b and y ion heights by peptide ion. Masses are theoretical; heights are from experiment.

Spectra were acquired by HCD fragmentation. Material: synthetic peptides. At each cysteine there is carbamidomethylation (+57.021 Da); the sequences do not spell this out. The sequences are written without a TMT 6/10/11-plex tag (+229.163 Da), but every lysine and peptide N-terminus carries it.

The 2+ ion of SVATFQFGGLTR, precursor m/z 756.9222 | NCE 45
175.12 719 y1
276.17 120 y2
317.20 999 b1
389.25 30 y3
416.27 509 b2
446.27 60 y4
487.31 519 b3
503.29 120 y5
588.36 599 b4
650.36 100 y6
735.42 180 b5
778.42 50 y7
863.48 170 b6
925.49 60 y8
1010.55 20 b7
1026.54 40 y9
1067.57 20 b8
1097.57 80 y10
1124.59 30 b9
1196.64 30 y11

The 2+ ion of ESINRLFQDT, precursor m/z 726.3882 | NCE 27
359.21 80 b1
363.15 30 y3
415.24 40 b5^2
446.24 30 b2
471.78 20 b6^2
545.32 20 b7^2
559.33 40 b3
609.35 120 b8^2
666.86 999 b9^2
673.37 30 b4
893.45 30 y7
1006.53 20 y8
1089.63 20 b7
1093.56 90 y9

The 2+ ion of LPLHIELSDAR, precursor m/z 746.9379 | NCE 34
175.12 160 y1
246.16 999 y2
343.25 859 b1
402.27 50 b5^2
440.31 50 b2
466.79 80 b6^2
470.75 70 y8^2
553.39 130 b3
561.30 140 y5
575.81 160 y10^2
624.36 40 b9^2
659.88 40 b10^2
690.34 70 y6
690.45 60 b4
803.43 90 y7
932.58 80 b6
940.48 100 y8
1045.66 30 b7
1053.57 30 y9
1150.62 929 y10
1247.72 270 b9